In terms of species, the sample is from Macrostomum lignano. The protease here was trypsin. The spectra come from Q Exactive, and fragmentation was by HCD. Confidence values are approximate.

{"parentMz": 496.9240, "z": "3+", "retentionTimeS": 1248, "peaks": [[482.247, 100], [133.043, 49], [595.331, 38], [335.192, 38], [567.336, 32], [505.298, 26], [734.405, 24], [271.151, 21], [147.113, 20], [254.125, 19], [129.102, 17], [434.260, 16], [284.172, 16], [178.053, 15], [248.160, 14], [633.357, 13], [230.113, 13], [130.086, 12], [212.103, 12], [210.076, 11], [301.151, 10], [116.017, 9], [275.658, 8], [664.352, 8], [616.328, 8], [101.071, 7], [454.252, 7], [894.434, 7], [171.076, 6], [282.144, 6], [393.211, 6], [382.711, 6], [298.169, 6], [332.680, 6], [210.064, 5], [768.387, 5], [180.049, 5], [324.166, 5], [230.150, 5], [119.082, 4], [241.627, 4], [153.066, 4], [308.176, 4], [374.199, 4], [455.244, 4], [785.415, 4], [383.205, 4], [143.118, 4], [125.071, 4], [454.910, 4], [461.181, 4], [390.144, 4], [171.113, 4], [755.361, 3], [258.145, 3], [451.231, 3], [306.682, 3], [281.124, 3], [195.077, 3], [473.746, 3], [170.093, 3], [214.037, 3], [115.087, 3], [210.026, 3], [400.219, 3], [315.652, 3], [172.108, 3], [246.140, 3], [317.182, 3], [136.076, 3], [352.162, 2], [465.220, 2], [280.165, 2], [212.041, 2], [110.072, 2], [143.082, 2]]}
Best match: NRPNIC[Carbamidomethyl]TQAVSTK
Confidence: firm, 99%
Elemental formula: C60H105N21O21S; Error: -0.9 ppm; Backbone bonds with an ion: 10 of 12; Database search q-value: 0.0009; Neutral mass: 1487.750 Da; Stretches of unproven order: N1-R2, P3-N4
Identified fragments: 147.11 [y1], 248.16 [y2], 335.19 [y3], 434.26 [y4], 505.30 [y5], 633.36 [y6], 317.18 [y6++], 734.41 [y7], 894.43 [y8], 271.15 [b2], 482.25 [b4], 241.63 [b4++], 595.33 [b5], 298.17 [b5++], 755.36 [b6], 129.10 [y1-H2O], 130.09 [y1-NH3], 230.15 [y2-H2O], 616.33 [y6-NH3], 308.18 [y6-H2O++], 254.13 [b2-NH3], 465.22 [b4-NH3], 454.25 [a4], 567.34 [a5], 143.12 [internal-AV-CO], 171.11 [internal-AV], 212.10 [internal-PN], 230.11 [internal-TQ], 258.15 [internal-AVS], 301.15 [internal-TQA], 390.14 [internal-C[Carbamidomethyl]TQ], 400.22 [internal-TQAV], 461.18 [internal-C[Carbamidomethyl]TQA], 101.07 [imm. Q], 133.04 [imm. C(cam)]